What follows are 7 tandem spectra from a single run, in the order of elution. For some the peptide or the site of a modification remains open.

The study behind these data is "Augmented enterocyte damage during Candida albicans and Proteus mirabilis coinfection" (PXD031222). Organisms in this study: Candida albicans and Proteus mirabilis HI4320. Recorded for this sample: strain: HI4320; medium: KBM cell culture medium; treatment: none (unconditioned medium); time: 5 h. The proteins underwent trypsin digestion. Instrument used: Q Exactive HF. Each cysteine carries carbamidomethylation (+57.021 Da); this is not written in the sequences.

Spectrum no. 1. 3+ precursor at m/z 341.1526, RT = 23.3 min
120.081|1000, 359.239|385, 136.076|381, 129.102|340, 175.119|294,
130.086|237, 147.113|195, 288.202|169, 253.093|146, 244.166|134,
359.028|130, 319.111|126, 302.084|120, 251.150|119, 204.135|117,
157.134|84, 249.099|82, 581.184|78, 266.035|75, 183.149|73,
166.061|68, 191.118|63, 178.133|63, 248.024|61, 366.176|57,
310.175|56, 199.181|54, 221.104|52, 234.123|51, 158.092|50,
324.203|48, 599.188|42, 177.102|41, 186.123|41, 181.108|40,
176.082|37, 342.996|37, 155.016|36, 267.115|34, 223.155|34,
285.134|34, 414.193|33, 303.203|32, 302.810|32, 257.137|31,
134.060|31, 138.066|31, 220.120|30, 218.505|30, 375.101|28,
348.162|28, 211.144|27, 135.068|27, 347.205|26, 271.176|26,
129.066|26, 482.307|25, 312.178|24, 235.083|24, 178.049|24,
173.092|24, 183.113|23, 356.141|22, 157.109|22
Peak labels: nothing assigned
Possible peptides: no confident match

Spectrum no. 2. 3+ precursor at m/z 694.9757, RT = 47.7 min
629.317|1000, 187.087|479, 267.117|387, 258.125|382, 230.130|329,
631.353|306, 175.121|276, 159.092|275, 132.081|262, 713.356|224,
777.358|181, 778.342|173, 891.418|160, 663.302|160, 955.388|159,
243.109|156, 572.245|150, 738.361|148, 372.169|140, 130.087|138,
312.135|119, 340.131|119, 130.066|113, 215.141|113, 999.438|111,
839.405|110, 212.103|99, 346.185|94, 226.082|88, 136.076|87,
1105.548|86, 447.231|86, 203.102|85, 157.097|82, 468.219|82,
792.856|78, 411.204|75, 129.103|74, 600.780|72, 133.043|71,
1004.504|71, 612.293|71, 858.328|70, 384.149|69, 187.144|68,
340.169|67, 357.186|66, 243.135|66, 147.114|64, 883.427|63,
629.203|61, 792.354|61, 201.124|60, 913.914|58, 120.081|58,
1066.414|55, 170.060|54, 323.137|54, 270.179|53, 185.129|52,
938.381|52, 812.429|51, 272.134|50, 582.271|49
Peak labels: nothing assigned
Possible peptides: no peptide assigned

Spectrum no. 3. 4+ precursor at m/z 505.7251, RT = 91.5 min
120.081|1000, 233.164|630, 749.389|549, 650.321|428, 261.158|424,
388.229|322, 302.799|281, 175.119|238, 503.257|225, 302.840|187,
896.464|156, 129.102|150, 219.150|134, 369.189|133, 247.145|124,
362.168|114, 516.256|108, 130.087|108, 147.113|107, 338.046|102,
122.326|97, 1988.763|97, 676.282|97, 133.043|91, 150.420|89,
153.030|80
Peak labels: nothing assigned
Possible peptides: no peptide assigned
Seems to contain ions of: IFVFDVNR, charge 2, m/z 505.28; its peaks: 175.119 is y1, 261.158 is b2, 388.229 is y3, 503.257 is y4, 650.321 is y5, 749.389 is y6, 896.464 is y7

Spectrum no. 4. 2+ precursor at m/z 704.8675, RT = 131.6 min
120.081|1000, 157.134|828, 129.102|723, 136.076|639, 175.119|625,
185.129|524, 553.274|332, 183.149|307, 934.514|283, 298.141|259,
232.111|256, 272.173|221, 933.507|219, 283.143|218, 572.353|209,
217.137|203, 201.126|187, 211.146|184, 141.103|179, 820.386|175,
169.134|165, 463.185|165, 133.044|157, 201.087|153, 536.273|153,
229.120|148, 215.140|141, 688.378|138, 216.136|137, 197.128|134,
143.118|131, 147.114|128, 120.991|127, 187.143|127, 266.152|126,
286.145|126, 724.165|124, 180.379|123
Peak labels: nothing assigned
Possible peptides: unknown

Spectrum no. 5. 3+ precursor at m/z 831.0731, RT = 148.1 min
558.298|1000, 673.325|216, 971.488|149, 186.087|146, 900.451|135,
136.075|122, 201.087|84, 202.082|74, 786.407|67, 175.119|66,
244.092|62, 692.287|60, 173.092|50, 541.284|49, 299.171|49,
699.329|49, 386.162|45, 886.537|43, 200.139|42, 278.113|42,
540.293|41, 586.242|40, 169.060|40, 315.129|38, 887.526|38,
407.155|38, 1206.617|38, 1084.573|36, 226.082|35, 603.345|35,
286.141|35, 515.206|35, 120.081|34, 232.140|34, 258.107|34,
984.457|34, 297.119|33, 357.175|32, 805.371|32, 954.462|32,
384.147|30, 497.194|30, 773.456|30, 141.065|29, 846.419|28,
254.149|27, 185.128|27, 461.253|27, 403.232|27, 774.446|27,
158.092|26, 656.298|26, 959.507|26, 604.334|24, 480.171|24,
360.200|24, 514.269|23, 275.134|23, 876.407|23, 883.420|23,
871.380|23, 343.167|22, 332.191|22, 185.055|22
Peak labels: nothing assigned
Possible peptides: unidentified

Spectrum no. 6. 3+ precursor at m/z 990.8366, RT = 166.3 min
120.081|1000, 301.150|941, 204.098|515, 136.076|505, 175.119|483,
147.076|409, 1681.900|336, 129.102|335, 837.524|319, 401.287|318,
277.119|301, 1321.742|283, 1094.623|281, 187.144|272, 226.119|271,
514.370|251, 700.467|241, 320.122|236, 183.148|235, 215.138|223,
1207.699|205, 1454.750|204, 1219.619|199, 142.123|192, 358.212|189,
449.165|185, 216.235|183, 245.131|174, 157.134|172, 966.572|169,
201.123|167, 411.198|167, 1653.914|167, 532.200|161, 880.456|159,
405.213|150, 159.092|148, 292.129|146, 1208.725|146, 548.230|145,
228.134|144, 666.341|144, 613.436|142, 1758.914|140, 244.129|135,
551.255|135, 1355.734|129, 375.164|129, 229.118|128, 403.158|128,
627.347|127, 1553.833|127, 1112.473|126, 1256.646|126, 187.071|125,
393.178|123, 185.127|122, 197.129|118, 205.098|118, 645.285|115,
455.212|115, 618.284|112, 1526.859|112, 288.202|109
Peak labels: nothing assigned
Possible peptides: no reliable match

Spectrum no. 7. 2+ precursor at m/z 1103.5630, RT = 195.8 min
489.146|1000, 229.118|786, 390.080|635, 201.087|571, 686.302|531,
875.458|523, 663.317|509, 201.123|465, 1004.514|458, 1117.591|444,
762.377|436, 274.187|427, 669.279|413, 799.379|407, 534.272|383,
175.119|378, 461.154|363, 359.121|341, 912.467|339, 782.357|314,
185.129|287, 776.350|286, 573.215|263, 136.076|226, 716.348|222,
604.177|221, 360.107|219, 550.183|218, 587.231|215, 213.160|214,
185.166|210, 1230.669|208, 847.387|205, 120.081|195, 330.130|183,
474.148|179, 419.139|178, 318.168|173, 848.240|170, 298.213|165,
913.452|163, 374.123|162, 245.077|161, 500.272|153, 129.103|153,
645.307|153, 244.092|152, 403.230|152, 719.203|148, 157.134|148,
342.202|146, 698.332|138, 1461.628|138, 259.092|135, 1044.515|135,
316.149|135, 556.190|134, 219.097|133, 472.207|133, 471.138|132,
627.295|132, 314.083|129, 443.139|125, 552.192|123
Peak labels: nothing assigned
Possible peptides: no peptide assigned